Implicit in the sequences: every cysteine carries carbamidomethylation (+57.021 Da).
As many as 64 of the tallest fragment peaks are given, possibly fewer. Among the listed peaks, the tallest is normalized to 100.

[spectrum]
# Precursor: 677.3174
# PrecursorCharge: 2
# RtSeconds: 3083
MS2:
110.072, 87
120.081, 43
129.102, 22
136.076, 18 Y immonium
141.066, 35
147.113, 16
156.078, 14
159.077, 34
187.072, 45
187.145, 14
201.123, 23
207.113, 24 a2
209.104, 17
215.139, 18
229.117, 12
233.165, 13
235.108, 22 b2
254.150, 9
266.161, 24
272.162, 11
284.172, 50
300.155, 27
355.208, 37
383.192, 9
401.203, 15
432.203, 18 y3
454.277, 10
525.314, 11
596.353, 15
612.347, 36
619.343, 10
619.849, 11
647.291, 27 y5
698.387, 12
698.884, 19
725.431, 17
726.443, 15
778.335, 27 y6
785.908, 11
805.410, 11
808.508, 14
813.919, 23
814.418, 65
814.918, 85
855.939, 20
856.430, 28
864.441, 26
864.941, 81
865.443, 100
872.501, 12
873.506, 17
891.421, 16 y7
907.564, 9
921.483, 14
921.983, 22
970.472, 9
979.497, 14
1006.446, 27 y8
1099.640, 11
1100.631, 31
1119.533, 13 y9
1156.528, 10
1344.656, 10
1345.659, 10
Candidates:
1. AYLDLMSQPCR | 90%
Modifications: only the fixed ones
Molecular formula: C57H92N16O18S2
Theoretical neutral mass: 1352.6217 Da
Intensity explained: 12%
Bond coverage: 6 of 10
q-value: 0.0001
From protein: glutathione transferase (gstt2, Q7SXG6)
Protein positions: 9-19
Measured neutral mass: 1352.620 Da

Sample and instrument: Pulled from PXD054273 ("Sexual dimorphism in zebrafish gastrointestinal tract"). Species of origin: Danio rerio. Sample conditions: material: gastrointestinal tract. For digestion, trypsin was used. Spectra from Q Exactive HF, fragmentation method HCD.